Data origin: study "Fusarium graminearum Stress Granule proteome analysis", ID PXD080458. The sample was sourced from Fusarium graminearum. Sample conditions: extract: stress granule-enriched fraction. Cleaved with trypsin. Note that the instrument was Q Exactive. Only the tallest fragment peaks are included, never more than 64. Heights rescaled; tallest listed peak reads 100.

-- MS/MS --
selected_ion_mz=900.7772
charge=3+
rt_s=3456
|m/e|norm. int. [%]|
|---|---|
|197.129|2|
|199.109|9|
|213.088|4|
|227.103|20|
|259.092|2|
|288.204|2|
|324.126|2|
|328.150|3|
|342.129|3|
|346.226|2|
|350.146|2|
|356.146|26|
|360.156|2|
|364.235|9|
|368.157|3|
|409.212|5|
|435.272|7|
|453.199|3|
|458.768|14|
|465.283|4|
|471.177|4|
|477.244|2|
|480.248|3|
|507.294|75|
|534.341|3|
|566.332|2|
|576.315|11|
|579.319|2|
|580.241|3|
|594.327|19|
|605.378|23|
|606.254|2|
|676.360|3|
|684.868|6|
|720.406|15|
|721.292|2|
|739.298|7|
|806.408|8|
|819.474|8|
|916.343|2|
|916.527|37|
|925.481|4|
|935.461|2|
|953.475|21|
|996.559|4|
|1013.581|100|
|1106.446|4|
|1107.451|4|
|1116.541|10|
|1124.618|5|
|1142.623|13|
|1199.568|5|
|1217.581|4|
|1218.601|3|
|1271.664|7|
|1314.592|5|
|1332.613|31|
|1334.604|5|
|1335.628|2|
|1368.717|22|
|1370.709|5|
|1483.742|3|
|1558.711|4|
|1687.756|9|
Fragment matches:
288.20	y_2
435.27	y_3
534.34	y_4
605.38	y_5
720.41	y_6
819.47	y_7
916.53	y_8
458.77	y_8^2+
1013.58	y_9
507.29	y_9^2+
1142.62	y_10
1271.66	y_11
1368.72	y_12
684.87	y_12^2+
1483.74	y_13
364.24	b_3
465.28	b_4
594.33	b_5
806.41	b_7
953.48	b_8
477.24	b_8^2+
1116.54	b_9
1217.58	b_10
1332.61	b_11
1558.71	b_13
1687.76	b_14
996.56	y_9-NH3
1124.62	y_10-H2O
346.23	b_3-H2O
576.32	b_5-H2O
935.46	b_8-H2O
1199.57	b_10-H2O
1314.59	b_11-H2O
566.33	a_5
925.48	a_8
197.13	int. PV
199.11	int. EP-CO
213.09	int. PD
227.10	int. EP
259.09	int. EE
328.15	int. TEP
342.13	int. EPD
350.15	int. HTE-H2O
356.15	int. PEE
360.16	int. PDF
368.16	int. HTE
409.21	int. PPVD
453.20	int. PEEP
471.18	int. DPEE
480.25	int. PPVDA
579.32	int. PPVDAV
739.30	int. PDFYTD
Likeliest peptide: LIHTEPDFYTDPEEPPVDAVFLR (confident, 99%)
Mods: none
Formula: C125H182N28O39
Precursor mass error: -0.8 ppm
Intensity explained: 94%
Bond coverage: 18 of 22
Measured neutral mass: 2699.310 Da